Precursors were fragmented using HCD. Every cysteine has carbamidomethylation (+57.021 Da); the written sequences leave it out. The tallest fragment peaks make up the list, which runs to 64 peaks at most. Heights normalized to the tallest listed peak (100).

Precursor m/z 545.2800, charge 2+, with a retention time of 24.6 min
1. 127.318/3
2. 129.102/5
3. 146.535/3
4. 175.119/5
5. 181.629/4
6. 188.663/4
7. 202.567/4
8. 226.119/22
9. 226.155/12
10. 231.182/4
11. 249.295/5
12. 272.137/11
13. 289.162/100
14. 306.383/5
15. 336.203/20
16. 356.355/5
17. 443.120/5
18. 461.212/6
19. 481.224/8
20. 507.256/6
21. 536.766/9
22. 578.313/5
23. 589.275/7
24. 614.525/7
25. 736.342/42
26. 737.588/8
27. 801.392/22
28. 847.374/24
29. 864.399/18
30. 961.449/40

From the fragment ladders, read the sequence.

At charge 2+, a precursor m/z of 545.2800 gives a neutral mass of 1088.545 Da.

y series, reading in from the C-terminus, initial value water plus a proton (19.018):
y1 175.119: +156.101 = R
y2 289.162: +114.043 = N
y4 461.212: +172.050 = a gap consistent with D + G
y5 589.275: +128.063 = Q
y6 736.342: +147.067 = F
y7 864.399: +128.057 = Q
y8 961.449: +97.050 = P
From the final y ion to the whole peptide (MH+): 128.10 = K

b ladder, read from the N-terminal end, beginning with a proton (1.007):
b2 226.155: +225.148 = a gap consistent with K + P
b? 801.392: +575.237 = a stretch of undetermined residues
From: last b ion; to: whole peptide (MH+ - H2O); difference: 270.15 = a gap consistent with N + R

These steps get as far as KPQFQ{172.050}NR, leaving the gaps open.

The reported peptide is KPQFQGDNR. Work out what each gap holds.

- GD: calculated 172.048, observed 172.050
The whole peptide comes to 1088.536 Da, against 1088.545 measured.

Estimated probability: 90%
Marked peaks: {"289.162": "y2", "736.342": "y6", "961.449": "y8", "847.374": "y7-NH3", "801.392": "b7", "226.119": "internal-PQ", "336.203": "b3-H2O", "864.399": "y7", "226.155": "b2", "272.137": "y2-NH3", "536.766": "prec-NH3++", "481.224": "y8++", "589.275": "y5", "461.212": "y4", "175.119": "y1"}